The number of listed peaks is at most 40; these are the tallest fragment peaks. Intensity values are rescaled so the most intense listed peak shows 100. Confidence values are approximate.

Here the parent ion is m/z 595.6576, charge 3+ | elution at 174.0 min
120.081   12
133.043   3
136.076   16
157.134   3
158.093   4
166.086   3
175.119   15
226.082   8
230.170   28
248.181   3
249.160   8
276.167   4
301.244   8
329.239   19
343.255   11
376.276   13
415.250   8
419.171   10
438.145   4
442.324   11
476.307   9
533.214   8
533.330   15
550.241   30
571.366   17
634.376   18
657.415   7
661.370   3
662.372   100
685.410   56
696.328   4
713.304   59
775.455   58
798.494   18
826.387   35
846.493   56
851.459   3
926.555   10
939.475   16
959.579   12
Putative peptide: [TMT6plex]-VFGELAILYNC[Carbamidomethyl]TR - very high
Calculated monoisotopic mass: 1783.9494 Da; Share of listed intensity explained: 74%; Bond coverage: 11 of 12; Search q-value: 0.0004; Precursor neutral mass: 1783.951 Da; Residues the ladder does not order: N10-C11
Ions assigned:
* 120.081 = imm. F
* 133.043 = imm. C(cam)
* 136.076 = imm. Y
* 158.093 = y1-17
* 175.119 = y1
* 230.170 = whole tag
* 276.167 = y2
* 301.244 = a1
* 329.239 = b1
* 419.171 = y3-17
* 438.145 = YNC[Carbamidomethyl] internal
* 476.307 = b2
* 533.214 = y4-17
* 533.330 = b3
* 550.241 = y4
* 634.376 = a4
* 662.372 = b4
* 713.304 = y5
* 775.455 = b5
* 826.387 = y6
* 846.493 = b6
* 939.475 = y7
* 959.579 = b7

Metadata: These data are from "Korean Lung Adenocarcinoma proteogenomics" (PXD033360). The sample was obtained from Homo sapiens. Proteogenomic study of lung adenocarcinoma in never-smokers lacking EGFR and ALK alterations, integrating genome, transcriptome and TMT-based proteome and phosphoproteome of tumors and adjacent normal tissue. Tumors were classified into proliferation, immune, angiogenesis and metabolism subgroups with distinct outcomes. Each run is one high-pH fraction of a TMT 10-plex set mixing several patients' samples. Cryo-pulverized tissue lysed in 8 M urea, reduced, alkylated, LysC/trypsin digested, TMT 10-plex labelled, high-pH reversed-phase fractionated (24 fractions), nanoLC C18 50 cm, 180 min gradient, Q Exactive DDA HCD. Proteolysis: trypsin. MS2 spectra: HCD, acquired on Q Exactive.